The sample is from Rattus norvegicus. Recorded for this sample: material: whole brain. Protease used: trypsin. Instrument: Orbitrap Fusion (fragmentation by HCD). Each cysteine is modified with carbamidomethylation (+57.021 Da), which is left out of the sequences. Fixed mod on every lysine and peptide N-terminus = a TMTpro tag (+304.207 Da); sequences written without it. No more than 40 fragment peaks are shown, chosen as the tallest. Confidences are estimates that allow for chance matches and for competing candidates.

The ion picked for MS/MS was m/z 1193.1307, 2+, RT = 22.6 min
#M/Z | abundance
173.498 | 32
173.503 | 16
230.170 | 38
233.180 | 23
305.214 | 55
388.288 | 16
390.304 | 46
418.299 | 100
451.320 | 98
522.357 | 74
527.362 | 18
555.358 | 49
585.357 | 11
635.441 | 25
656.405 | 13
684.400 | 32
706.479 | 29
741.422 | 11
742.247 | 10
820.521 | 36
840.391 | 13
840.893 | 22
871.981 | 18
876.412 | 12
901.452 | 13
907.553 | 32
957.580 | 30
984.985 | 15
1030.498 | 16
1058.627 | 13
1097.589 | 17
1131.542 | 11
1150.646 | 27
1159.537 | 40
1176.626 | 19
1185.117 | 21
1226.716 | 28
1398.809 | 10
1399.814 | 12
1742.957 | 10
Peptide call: IHEGCEEPATHNALAK (prob. 0.99)
Modified residues: only the fixed ones
Molecular formula: C90[13C]14H167N25[15N]4O32S
Mass error: +2.7 ppm
Share of listed intensity explained: 70%
Protein: Clathrin heavy chain 1 (Cltc, P11442)
Protein positions: 866-881
Taxon: Rattus norvegicus
Neutral mass: 2384.247 Da
Order not fixed by the main ion series: P8-A9
Annotated peaks: 305.214 intact tag; 390.304 a1; 418.299 b1; 451.320 y1; 522.357 y2; 527.362 a2; 555.358 b2; 635.441 y3; 656.405 a3; 684.400 b3; 706.479 y4; 741.422 b4; 820.521 y5; 840.391 b12^2; 840.893 b12^2 M+1; 901.452 b5; 957.580 y6; 1030.498 b6; 1058.627 y7; 1131.542 a7; 1159.537 b7; 1226.716 y9